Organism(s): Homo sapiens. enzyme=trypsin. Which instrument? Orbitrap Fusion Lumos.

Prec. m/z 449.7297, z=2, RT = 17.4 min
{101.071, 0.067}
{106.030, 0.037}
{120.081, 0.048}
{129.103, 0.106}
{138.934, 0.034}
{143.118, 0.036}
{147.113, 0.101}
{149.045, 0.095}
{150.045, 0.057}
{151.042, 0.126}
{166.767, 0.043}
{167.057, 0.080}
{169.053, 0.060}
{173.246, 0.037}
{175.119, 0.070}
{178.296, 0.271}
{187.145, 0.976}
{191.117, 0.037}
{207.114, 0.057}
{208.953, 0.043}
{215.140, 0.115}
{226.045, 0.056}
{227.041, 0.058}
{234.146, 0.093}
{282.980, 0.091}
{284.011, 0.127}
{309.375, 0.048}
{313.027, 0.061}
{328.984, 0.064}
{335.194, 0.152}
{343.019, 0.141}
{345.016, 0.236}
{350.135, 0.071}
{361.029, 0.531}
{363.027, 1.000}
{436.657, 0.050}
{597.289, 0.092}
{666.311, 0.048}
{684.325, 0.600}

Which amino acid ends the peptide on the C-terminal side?
Lysine (K)

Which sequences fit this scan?
TLSFDTSK - 0.99

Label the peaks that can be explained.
{"F immonium": 120.08, "y1-18": 129.10, "y1": 147.11, "a2": 187.15, "b2": 215.14, "y2": 234.15, "y3": 335.19, "int. SFD": 350.14, "y5": 597.29, "y6-18": 666.31, "y6": 684.33}

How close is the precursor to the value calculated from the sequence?
The error is +0.5 ppm, given a calculated m/z of 449.7295.

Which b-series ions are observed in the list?
b2.

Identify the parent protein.
Rab11 family-interacting protein 2 (RAB11FIP2, Q7L804), residues 275 to 282.

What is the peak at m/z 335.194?
The peak at m/z 335.194 comes from y3, that is, the last 3 residues (TSK), charge 1+.